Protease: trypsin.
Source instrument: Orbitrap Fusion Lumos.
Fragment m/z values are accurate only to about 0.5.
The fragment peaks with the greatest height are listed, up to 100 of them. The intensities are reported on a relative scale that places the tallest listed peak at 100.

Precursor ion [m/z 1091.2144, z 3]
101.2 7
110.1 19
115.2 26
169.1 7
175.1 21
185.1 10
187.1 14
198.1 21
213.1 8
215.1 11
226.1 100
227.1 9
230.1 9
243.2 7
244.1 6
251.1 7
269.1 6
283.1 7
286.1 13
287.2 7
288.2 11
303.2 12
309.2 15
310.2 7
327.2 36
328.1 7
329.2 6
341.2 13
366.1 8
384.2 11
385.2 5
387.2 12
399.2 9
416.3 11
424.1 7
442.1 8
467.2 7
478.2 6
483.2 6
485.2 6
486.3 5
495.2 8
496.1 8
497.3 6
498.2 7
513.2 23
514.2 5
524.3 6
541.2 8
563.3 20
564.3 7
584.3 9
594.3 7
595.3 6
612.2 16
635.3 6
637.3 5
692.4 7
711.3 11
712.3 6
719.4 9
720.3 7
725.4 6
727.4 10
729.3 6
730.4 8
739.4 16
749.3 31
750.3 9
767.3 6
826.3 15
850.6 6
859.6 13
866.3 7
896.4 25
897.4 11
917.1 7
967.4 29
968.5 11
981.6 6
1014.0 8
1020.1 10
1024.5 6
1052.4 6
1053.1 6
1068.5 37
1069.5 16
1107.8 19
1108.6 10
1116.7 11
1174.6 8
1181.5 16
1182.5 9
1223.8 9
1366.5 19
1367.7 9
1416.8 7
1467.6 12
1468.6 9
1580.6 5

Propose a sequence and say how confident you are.
VDPQTGEVVDQGTLDHLTGQLTAFGEFIQR
Reliability: 0.99

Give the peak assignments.
y(1) +R at 175.1, y(2) +Q at 303.2, y(3) +I at 416.3, y(4) +F at 563.3, y(5) +E at 692.4, y(6) +G at 749.3, y(7) +F at 896.4, y(8) +A at 967.4, y(9) +T at 1068.5, y(10) +L at 1181.5, y(12) +GQ at 1366.5, y(13) +T at 1467.6, y(14) +L at 1580.6, y(15)++ +H at 859.6, y(16)++ +D at 917.1, y(18)++ +TL at 1024.5, y(20)++ +QG at 1116.7, y(22)++ +VD at 1223.8, y(26)++ at 1416.8, y(28)+++ +PQ at 1020.1, b(2) +VD at 215.1, b(5) +PQT at 541.2, b(7) +GE at 727.4, b(8) +V at 826.3, y(2)-NH3 at 286.1, y(3)-NH3 at 399.2, a(2) at 187.1, a(5) at 513.2, immonium H at 110.1, y(4) M+1 at 564.3, y(6) M+1 at 750.3, y(8) M+1 at 968.5, y(9) M+1 at 1069.5, y(10) M+1 at 1182.5, y(12) M+1 at 1367.7, y(13) M+1 at 1468.6

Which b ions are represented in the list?
b2, b5, b7 and b8.

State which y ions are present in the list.
y1, y2, y3, y4, y5, y6, y7, y8, y9, y10, y12, y13, y14, y15, y16, y18, y20, y22, y26 and y28.

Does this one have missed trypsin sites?
The peptide contains none.